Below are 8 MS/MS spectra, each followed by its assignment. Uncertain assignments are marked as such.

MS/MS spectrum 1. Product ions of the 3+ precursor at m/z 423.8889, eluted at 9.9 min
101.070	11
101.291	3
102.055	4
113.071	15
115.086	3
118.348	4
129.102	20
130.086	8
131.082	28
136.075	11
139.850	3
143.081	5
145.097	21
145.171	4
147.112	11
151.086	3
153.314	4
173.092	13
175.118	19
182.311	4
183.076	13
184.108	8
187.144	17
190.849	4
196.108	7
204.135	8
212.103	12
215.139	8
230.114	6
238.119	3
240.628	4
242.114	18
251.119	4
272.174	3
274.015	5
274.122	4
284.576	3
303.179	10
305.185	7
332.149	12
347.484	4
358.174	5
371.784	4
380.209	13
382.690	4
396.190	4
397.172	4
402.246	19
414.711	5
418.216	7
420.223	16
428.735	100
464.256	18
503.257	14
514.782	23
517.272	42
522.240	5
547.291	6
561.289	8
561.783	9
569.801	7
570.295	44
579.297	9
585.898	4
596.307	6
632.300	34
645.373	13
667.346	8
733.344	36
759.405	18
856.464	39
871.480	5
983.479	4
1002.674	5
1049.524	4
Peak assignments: 175.118 [y1 +R], 303.179 [y2 +Q], 402.246 [y3 +V], 517.272 [y4 +D], 645.373 [y5 +K], 759.405 [y6 +N], 380.209 [y6²⁺], 856.464 [y7 +P], 428.735 [y7²⁺], 464.256 [y8²⁺ +A], 514.782 [y9²⁺ +T], 242.114 [b2 +[+42.0106]-AQ], 420.223 [y7-NH3²⁺], 569.801 [y10-H2O²⁺], 570.295 [y10-NH3²⁺], 396.190 [b4-H2O], 397.172 [b4-NH3], 418.216 [precursor-NH3³⁺], 145.097 [int. TA-CO], 173.092 [int. TA], 184.108 [int. PN-CO], 212.103 [int. PN], 230.114 [int. QT], 358.174 [int. NKD], 101.070 [Imm-Q]
Ranking:
1. [+42.0106]-AQTAPNKDVQR	99%
Chemical formula: C52H88N18O19
Calculated monoisotopic mass: 1268.6473 Da

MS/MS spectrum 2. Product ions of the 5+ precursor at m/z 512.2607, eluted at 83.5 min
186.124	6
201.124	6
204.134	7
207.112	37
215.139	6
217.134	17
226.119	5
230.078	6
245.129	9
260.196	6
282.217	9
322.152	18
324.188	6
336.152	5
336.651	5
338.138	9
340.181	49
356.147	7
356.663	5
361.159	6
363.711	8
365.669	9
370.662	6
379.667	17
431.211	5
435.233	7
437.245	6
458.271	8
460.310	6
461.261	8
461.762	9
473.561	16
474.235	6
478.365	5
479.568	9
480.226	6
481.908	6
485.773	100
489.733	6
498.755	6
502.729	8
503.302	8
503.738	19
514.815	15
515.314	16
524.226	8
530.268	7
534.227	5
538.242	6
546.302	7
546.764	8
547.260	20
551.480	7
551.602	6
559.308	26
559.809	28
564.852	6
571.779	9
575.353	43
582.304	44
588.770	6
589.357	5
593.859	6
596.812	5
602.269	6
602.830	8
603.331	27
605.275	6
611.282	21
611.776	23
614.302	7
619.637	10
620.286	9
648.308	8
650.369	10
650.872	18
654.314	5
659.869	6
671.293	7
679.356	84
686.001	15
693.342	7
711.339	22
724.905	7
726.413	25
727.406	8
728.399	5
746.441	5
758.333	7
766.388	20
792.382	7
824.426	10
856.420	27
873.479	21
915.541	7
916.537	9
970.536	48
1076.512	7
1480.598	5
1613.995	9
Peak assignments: 260.196 [y2 +LK], 460.310 [y4 +SI], 589.357 [y5 +E], 726.413 [y6 +H], 363.711 [y6²⁺], 873.479 [y7 +F], 437.245 [y7²⁺], 970.536 [y8 +P], 485.773 [y8²⁺], 324.188 [y8³⁺], 559.308 [y9²⁺ +F], 602.830 [y10²⁺ +S], 620.286 [b11²⁺], 650.369 [y11-H2O²⁺], 503.738 [b9-NH3²⁺], 546.764 [b10-H2O²⁺], 611.282 [b11-H2O²⁺], 611.776 [b11-NH3²⁺], 711.339 [b13-H2O²⁺], 547.260 [b10-H2O²⁺+i], 559.809 [y9²⁺+i], 603.331 [y10²⁺+i], 650.872 [y11-H2O²⁺+i]
Ranking:
1. QSQHDKIDASELSFPFHESILK isolated at M+1	90%
Chemical formula: C114H174N30O37
Calculated monoisotopic mass: 2555.2656 Da

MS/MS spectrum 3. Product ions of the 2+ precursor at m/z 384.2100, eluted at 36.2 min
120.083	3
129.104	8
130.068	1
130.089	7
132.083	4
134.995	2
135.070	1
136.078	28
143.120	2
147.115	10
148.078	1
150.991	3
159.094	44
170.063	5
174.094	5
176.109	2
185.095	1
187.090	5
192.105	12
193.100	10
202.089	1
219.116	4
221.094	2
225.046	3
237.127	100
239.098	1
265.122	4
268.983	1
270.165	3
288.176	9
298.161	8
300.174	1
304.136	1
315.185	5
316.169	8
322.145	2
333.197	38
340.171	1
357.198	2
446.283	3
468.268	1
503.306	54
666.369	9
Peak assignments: 147.115 [y1 +K], 333.197 [y2 +W], 446.283 [y3 +L], 503.306 [y4 +G], 666.369 [y5 +Y], 265.122 [b2 +TY], 322.145 [b3 +G], 129.104 [y1-H2O], 130.089 [y1-NH3], 315.185 [y2-H2O], 316.169 [y2-NH3], 304.136 [b3-H2O], 237.127 [a2], 193.100 [int. YG-CO], 221.094 [int. YG], 300.174 [int. LW], 357.198 [int. GLW], 136.078 [Imm-Y], 159.094 [Imm-W]
Ranking:
1. TYGLWK	98%
Chemical formula: C38H54N8O9
Calculated monoisotopic mass: 766.4014 Da

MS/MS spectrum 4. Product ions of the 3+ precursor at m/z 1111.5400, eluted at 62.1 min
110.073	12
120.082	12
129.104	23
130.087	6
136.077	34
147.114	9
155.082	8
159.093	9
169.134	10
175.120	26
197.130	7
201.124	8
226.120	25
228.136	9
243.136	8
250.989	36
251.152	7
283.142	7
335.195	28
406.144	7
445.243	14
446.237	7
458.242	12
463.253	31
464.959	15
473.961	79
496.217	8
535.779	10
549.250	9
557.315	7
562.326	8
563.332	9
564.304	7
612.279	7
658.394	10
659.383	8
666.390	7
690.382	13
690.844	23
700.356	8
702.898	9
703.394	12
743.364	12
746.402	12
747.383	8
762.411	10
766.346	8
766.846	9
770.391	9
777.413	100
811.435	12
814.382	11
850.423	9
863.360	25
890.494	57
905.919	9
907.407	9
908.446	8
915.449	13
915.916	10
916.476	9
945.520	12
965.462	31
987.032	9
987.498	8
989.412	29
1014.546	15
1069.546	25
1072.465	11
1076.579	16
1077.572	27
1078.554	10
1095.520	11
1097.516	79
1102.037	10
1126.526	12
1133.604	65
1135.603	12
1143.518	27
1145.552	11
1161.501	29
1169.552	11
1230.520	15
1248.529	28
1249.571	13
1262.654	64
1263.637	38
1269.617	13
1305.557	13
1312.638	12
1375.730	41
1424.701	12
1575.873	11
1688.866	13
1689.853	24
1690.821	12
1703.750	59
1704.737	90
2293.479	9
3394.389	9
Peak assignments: 147.114 [y1 +K], 335.195 [y3 +ST], 463.253 [y4 +Q], 562.326 [y5 +V], 690.382 [y6 +Q], 777.413 [y7 +S], 890.494 [y8 +L], 1076.579 [y9 +W], 1133.604 [y10 +G], 1262.654 [y11 +E], 1375.730 [y12 +L], 1689.853 [y15 +N[+0.9840]AQ], 496.217 [b5], 989.412 [b9], 1161.501 [b11 +TA], 1248.529 [b12 +S], 1305.557 [b13 +G], 129.104 [y1-H2O], 130.087 [y1-NH3], 159.093 [y3-H2O²⁺], 445.243 [y4-H2O], 1230.520 [b12-H2O], 283.142 [int. GPQ], 110.073 [Imm-H], 136.077 [Imm-Y]
Ranking:
1. EASHAGSWYTASGPQLN[+0.9840]AQLEGWLSQVQSTK	60%
2. EASHAGSWYTASGPQLNAQLEGWLSQVQSTK isolated at M+1	20%
3. EASHAGSWYTASGPQ[+0.9840]LNAQLEGWLSQVQSTK	10%
4. EASHAGSWYTASGPQLNAQ[+0.9840]LEGWLSQVQSTK	10%

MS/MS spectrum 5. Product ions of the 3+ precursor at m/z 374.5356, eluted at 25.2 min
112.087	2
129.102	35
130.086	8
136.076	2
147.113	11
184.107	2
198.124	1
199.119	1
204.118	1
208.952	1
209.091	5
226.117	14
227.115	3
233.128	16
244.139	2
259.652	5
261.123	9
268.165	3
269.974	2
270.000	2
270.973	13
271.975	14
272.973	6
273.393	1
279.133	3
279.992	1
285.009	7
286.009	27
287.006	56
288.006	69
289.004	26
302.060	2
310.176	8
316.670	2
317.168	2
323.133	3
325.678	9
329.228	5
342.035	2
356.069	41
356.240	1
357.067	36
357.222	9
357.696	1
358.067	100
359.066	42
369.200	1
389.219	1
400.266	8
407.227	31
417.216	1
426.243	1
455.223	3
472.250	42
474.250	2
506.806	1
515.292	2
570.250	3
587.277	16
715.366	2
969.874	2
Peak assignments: 147.113 [y1 +K], 310.176 [y2 +Y], 407.227 [y3 +P], 204.118 [y3²⁺], 268.165 [y4²⁺ +K], 325.678 [y5²⁺ +D], 244.139 [b2 +RS], 357.222 [b3 +L], 472.250 [b4 +D], 587.277 [b5 +D], 715.366 [b6 +K], 129.102 [y1-H2O], 130.086 [y1-NH3], 389.219 [y3-H2O], 259.652 [y4-NH3²⁺], 316.670 [y5-H2O²⁺], 317.168 [y5-NH3²⁺], 227.115 [b2-NH3], 455.223 [b4-NH3], 570.250 [b5-NH3], 329.228 [a3], 112.087 [Imm-R-NH3], 136.076 [Imm-Y]
Ranking:
1. RSLDDKPYK	99%
Chemical formula: C49H80N14O16
Calculated monoisotopic mass: 1120.5877 Da

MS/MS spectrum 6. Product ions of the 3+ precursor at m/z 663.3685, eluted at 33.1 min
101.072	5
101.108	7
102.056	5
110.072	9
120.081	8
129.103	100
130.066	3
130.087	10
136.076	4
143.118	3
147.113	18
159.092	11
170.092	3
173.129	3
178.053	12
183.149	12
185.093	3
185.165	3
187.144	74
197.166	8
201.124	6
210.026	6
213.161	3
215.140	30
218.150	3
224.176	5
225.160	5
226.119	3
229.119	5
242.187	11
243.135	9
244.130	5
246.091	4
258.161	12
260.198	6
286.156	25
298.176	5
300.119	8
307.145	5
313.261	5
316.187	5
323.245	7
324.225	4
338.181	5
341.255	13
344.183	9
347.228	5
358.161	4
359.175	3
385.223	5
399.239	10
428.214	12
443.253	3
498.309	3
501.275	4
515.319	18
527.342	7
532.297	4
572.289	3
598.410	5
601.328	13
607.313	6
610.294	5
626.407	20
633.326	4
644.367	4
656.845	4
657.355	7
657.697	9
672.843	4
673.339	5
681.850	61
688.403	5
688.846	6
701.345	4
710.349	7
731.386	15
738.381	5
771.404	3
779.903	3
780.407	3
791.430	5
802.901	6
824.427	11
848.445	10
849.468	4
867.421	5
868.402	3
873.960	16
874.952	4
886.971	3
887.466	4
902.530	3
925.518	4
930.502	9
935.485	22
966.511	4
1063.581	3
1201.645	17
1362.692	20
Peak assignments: 147.113 [y1 +K], 260.198 [y2 +L], 347.228 [y3 +S], 515.319 [y5 +PA], 258.161 [y5²⁺], 644.367 [y6 +E], 791.430 [y7 +F], 848.445 [y8 +G], 935.485 [y9 +S], 1063.581 [y10 +K], 532.297 [y10²⁺], 633.326 [y12²⁺ +SD], 1362.692 [y13 +P], 681.850 [y13²⁺], 731.386 [y14²⁺ +V], 824.427 [y15²⁺ +W], 873.960 [y16²⁺ +V], 930.502 [y17²⁺ +L], 242.187 [b2 +KL], 341.255 [b3 +V], 527.342 [b4 +W], 626.407 [b5 +V], 925.518 [b8 +PSD], 129.103 [y1-H2O], 130.087 [y1-NH3], 201.124 [y4-NH3²⁺], 672.843 [y13-H2O²⁺], 673.339 [y13-NH3²⁺], 224.176 [b2-H2O], 225.160 [b2-NH3], 323.245 [b3-H2O], 324.225 [b3-NH3], 101.108 [a1], 313.261 [a3], 598.410 [a5], 657.697 [precursor-NH3³⁺], 185.093 [int. PS], 185.165 [int. LV-CO], 213.161 [int. LV], 244.130 [int. DK], 286.156 [int. VW], 300.119 [int. PSD], 385.223 [int. VWV], 399.239 [int. LVW], 428.214 [int. PSDK], 498.309 [int. LVWV], 102.056 [Imm-E], 120.081 [Imm-F], 159.092 [Imm-W]
Ranking:
1. KLVWVPSDKSGFEPASLK	99%
Chemical formula: C93H146N22O26
Calculated monoisotopic mass: 1987.0779 Da

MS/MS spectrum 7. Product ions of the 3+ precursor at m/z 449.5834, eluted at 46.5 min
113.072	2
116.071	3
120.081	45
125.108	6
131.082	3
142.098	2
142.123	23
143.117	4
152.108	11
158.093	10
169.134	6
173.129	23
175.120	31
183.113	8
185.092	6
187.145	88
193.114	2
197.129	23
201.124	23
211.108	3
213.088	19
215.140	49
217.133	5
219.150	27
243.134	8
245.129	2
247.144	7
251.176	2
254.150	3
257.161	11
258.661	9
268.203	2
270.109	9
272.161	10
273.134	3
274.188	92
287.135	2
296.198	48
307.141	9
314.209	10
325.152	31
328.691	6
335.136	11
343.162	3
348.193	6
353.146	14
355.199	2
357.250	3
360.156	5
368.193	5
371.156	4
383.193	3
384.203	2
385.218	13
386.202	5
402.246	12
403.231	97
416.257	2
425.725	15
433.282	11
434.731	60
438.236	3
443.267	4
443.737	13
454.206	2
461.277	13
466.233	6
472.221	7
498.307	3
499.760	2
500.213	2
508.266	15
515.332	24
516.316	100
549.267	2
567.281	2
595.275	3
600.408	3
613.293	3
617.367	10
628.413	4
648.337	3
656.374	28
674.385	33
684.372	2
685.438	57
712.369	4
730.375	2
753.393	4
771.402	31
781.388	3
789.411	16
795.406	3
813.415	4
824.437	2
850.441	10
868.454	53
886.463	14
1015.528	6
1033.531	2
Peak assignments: 175.120 [y1 +R], 274.188 [y2 +V], 403.231 [y3 +E], 516.316 [y4 +L], 258.661 [y4²⁺], 617.367 [y5 +T], 674.385 [y6 +G], 789.411 [y7 +D], 886.463 [y8 +P], 443.737 [y8²⁺], 1033.531 [y9 +F], 215.140 [b2 +LT], 314.209 [b3 +V], 461.277 [b4 +F], 730.375 [b7 +PDG], 158.093 [y1-NH3], 257.161 [y2-NH3], 385.218 [y3-H2O], 386.202 [y3-NH3], 193.114 [y3-H2O²⁺], 498.307 [y4-H2O], 656.374 [y6-H2O], 328.691 [y6-H2O²⁺], 771.402 [y7-H2O], 868.454 [y8-H2O], 434.731 [y8-H2O²⁺], 1015.528 [y9-H2O], 508.266 [y9-H2O²⁺], 197.129 [b2-H2O], 296.198 [b3-H2O], 443.267 [b4-H2O], 712.369 [b7-H2O], 813.415 [b8-H2O], 187.145 [a2], 433.282 [a4], 173.129 [int. TV-CO], 183.113 [int. TV-H2O], 185.092 [int. PD-CO], 201.124 [int. TV], 213.088 [int. PD], 217.133 [int. FP-CO], 219.150 [int. VF-CO], 243.134 [int. LE], 245.129 [int. FP], 247.144 [int. VF], 254.150 [int. GTL-H2O], 270.109 [int. PDG], 272.161 [int. GTL], 348.193 [int. TVF], 360.156 [int. FPD], 371.156 [int. PDGT], 120.081 [Imm-F]
Ranking:
1. LTVFPDGTLEVR	99%
Chemical formula: C61H99N15O19
Calculated monoisotopic mass: 1345.7242 Da

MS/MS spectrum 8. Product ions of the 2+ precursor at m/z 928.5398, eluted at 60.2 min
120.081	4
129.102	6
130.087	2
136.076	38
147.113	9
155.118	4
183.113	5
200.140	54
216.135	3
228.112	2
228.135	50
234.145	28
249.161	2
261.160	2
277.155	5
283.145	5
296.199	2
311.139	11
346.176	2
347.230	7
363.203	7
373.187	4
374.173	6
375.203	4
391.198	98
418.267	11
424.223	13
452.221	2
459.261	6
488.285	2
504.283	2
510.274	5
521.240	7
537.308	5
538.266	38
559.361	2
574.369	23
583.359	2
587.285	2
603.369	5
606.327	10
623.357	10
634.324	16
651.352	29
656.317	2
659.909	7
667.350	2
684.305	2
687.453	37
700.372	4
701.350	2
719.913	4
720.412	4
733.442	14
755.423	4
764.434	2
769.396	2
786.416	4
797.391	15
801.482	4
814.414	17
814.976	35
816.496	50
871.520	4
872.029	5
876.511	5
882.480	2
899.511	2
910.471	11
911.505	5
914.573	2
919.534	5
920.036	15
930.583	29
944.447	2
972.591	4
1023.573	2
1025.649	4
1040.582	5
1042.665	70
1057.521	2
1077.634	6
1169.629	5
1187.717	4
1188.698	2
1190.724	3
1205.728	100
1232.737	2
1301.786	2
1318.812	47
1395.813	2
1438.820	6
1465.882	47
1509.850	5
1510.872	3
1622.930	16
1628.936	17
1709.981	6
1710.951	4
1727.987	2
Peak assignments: 147.113 [y1 +K], 234.145 [y2 +S], 347.230 [y3 +L], 418.267 [y4 +A], 574.369 [y5 +R], 687.453 [y6 +L], 816.496 [y7 +E], 1042.665 [y9 +LI], 1205.728 [y10 +Y], 603.369 [y10²⁺], 1318.812 [y11 +L], 659.909 [y11²⁺], 1465.882 [y12 +F], 733.442 [y12²⁺], 1628.936 [y13 +Y], 814.976 [y13²⁺], 871.520 [y14²⁺ +L], 228.135 [b2 +NL], 391.198 [b3 +Y], 538.266 [b4 +F], 651.352 [b5 +L], 814.414 [b6 +Y], 1040.582 [b8 +LI], 1169.629 [b9 +E], 1438.820 [b11 +LR], 719.913 [b11²⁺], 1509.850 [b12 +A], 755.423 [b12²⁺], 1622.930 [b13 +L], 1709.981 [b14 +S], 129.102 [y1-H2O], 130.087 [y1-NH3], 216.135 [y2-H2O], 1187.717 [y10-H2O], 1188.698 [y10-NH3], 1301.786 [y11-NH3], 373.187 [b3-H2O], 374.173 [b3-NH3], 521.240 [b4-NH3], 634.324 [b5-NH3], 797.391 [b6-NH3], 910.471 [b7-NH3], 200.140 [a2], 363.203 [a3], 510.274 [a4], 623.357 [a5], 786.416 [a6], 919.534 [precursor-H2O²⁺], 249.161 [int. LY-CO], 261.160 [int. FL], 277.155 [int. LY], 283.145 [int. YF-CO], 311.139 [int. YF], 424.223 [int. LYF], 537.308 [int. LYFL], 587.285 [int. YFLY], 120.081 [Imm-F], 136.076 [Imm-Y], 720.412 [b11²⁺+i], 872.029 [y14²⁺+i]
Ranking:
1. NLYFLYLIELRALSK	99%
Chemical formula: C90H142N20O22
Calculated monoisotopic mass: 1855.0608 Da

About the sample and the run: The analysed material came from Homo sapiens. The protein sample was treated with trypsin for digestion. Acquired with HCD fragmentation.